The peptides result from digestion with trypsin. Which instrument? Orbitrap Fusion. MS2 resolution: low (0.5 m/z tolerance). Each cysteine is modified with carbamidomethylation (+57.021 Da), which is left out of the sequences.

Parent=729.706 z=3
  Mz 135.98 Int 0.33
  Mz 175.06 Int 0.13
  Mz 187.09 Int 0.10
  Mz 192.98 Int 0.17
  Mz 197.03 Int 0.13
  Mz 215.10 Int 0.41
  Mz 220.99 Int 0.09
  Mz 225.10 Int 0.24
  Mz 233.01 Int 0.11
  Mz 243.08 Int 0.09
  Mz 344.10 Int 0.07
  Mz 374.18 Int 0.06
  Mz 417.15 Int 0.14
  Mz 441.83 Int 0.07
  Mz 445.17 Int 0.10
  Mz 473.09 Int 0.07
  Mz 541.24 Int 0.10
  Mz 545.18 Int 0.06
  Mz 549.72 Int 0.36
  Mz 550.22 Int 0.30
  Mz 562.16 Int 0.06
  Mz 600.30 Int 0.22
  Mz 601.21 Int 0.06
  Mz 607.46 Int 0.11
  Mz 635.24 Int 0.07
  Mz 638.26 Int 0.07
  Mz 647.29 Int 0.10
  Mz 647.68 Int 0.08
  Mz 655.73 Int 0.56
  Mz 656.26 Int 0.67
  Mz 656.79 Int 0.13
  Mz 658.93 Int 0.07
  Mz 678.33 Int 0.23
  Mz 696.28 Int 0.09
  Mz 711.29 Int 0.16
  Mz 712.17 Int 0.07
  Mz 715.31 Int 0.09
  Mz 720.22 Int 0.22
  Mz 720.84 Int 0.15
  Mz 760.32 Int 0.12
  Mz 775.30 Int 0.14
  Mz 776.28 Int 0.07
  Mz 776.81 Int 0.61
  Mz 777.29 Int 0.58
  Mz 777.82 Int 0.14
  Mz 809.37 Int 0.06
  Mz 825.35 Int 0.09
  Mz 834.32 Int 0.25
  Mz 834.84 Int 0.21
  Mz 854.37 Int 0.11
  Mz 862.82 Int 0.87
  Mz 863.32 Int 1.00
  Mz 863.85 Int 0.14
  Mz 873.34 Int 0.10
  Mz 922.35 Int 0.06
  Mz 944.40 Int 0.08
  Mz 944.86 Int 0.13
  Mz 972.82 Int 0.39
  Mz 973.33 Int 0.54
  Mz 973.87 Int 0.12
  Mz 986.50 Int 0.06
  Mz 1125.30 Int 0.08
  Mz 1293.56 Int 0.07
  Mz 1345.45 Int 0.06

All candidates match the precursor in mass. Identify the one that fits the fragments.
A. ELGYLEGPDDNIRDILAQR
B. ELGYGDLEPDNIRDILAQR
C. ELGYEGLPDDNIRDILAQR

B, that is, ELGYGDLEPDNIRDILAQR.

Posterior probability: 99%
Matched peaks: 863.32 is y15++, 656.26 is y11++, 776.81 is y13++, 973.33 is y17++, 215.10 is a2, 549.72 is y9++, 135.98 is immonium Y, 834.32 is y14++, 225.10 is b2-H2O, 600.30 is y5, 720.84 is y12++, 944.86 is y16++, 175.06 is y1, 607.46 is y10++, 445.17 is b4-H2O, 715.31 is y6, 243.08 is b2, 635.24 is b6, 658.93 is b12++, 601.21 is y5 isotope, 545.18 is b10++, 374.18 is y3